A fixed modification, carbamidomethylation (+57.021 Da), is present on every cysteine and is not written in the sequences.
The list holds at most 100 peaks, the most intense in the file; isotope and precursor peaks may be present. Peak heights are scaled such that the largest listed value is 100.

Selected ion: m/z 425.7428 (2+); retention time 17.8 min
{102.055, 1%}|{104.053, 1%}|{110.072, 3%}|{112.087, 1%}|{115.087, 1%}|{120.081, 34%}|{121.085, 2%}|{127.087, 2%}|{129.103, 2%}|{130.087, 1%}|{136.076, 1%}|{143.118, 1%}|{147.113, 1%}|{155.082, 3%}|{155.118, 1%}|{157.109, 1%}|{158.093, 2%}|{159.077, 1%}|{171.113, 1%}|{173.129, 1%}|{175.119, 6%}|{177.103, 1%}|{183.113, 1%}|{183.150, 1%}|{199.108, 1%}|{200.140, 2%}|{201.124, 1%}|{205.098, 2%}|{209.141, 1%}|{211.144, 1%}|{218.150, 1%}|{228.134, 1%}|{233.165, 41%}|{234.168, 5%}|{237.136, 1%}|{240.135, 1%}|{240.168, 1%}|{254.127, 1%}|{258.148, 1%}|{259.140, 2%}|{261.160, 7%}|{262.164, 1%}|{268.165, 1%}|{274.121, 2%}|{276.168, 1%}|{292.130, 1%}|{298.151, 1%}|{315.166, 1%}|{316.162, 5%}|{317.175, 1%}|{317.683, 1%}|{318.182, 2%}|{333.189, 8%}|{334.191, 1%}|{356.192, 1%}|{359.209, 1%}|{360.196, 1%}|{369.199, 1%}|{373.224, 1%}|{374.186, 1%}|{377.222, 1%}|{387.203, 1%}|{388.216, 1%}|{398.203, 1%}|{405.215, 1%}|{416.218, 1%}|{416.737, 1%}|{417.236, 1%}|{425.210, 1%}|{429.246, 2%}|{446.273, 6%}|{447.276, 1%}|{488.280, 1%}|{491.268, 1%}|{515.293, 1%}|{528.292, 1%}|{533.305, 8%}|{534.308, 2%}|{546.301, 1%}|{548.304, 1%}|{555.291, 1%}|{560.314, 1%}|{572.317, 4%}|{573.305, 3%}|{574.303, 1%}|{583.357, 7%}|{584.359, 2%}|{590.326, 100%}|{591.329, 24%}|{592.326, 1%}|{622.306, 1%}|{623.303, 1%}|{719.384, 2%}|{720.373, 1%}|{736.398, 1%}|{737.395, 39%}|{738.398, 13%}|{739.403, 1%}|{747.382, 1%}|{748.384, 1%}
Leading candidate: LFGSIGTR, 99%
Elemental formula: C38H63N11O11
Calculated monoisotopic mass: 849.4709 Da
Mass error: +0.2 ppm
Explained intensity: 87%
Protein match: Large ribosomal subunit protein bL9 (rplI, Q9KUY9)
Order not shown by the fragments: none
Explained peaks: Imm-R-NH3 (112.087) | Imm-F (120.081) | Imm-F isotope (121.085) | internal IG-CO (143.118) | y1-H2O (157.109) | y1-NH3 (158.093) | internal GT (159.077) | internal IG (171.113) | internal SI-CO (173.129) | y1 (175.119) | internal FG-CO (177.103) | internal SI-H2O (183.113) | internal SI (201.124) | internal FG (205.098) | a2 (233.165) | a2 isotope (234.168) | y5-H2O++ (258.148) | y2-NH3 (259.140) | b2 (261.160) | b2 isotope (262.164) | internal FGS-H2O (274.121) | y2 (276.168) | internal FGS (292.130) | internal GSIG (315.166) | y3-NH3 (316.162) | b3 (318.182) | y3 (333.189) | y3 isotope (334.191) | y7-H2O++ (360.196) | y7++ (369.199) | a4 (377.222) | b4-H2O (387.203) | b4 (405.215) | prec-H2O++ (416.737) | prec-H2O++ isotope (417.236) | y4-NH3 (429.246) | y4 (446.273) | y4 isotope (447.276) | y5-H2O (515.293) | y5 (533.305) | y5 isotope (534.308) | y6-H2O (572.317) | y6-NH3 (573.305) | y6-NH3 isotope (574.303) | y6 (590.326) | y6 isotope (591.329) | y7-H2O (719.384) | y7-NH3 (720.373) | y7 (737.395) | y7 isotope (738.398) | y7 2nd isotope (739.403)

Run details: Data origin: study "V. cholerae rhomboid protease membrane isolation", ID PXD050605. Sample: Vibrio cholerae O1 biovar El Tor str. N16961. Sample conditions: strain: N16961; material: membrane fraction; fraction: gel band 10. Digestion protease: trypsin. Run on Orbitrap Fusion Lumos.